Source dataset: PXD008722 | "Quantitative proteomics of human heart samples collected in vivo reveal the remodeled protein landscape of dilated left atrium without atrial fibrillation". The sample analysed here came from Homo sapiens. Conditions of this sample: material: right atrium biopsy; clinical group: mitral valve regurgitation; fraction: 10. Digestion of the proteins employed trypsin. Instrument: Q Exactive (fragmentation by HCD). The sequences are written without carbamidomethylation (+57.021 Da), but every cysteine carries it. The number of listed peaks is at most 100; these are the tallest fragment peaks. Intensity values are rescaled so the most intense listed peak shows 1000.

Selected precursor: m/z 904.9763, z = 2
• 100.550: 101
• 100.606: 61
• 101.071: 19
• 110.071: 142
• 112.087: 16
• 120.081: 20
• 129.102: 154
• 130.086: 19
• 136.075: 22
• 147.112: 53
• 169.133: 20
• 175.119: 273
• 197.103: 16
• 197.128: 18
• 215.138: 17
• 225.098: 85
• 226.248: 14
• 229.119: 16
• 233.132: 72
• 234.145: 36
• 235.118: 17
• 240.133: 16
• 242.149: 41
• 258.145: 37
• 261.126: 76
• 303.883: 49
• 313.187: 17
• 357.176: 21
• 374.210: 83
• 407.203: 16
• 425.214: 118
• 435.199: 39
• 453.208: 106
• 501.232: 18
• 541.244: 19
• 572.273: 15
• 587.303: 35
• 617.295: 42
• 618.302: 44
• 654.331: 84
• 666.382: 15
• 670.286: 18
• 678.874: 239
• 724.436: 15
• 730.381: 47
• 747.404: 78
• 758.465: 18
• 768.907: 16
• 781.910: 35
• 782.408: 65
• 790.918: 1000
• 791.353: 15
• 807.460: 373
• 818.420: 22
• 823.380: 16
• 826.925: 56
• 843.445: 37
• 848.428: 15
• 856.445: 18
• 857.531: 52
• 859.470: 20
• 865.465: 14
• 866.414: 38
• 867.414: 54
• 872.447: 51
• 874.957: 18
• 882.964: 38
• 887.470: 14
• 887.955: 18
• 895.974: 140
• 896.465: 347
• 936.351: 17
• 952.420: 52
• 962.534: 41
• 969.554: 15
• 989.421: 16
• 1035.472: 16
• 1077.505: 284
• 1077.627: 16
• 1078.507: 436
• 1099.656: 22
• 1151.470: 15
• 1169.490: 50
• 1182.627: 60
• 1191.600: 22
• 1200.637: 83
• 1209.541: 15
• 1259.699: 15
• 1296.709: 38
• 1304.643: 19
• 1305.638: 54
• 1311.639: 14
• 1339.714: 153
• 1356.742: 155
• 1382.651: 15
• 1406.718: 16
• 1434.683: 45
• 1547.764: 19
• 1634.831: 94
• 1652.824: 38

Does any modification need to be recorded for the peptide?
The answer is no.

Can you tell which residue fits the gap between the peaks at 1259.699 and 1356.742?
Peak-to-peak difference 97.043; matches proline (P), residue mass 97.053.

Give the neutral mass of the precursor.
Result 1807.938 Da; calc: (m/z − 1.00728) × 2.

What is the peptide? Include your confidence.
LDSHPCLEVTAAALRR
P(correct): 0.99
Not ruled out: none

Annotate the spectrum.
110.07 is imm. H, 112.09 is imm. R-NH3, 175.12 is y1, 197.10 is internal SH-CO, 225.10 is internal SH, 229.12 is b2, 235.12 is internal HP, 425.21 is a4, 435.20 is b4-H2O, 453.21 is b4, 678.87 is y12^2, 747.40 is y13^2, 758.47 is y7, 781.91 is y14-H2O^2, 782.41 is y14-NH3^2, 790.92 is y14^2, 823.38 is b7, 848.43 is y15^2, 857.53 is y8, 895.97 is precursor-H2O^2, 896.47 is precursor-NH3^2, 952.42 is b8, 969.55 is y9-NH3, 1099.66 is y10, 1259.70 is y11, 1339.71 is y12-NH3, 1356.74 is y12, 1634.83 is b15

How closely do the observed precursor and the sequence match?
Since the calculated m/z is 904.9754, the error works out to +1.0 ppm.

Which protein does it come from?
Aminopeptidase B (RNPEP, Q9H4A4), residues 80 to 95.

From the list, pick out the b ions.
b2, b4, b7, b8 and b15.

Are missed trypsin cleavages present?
1, namely after R15.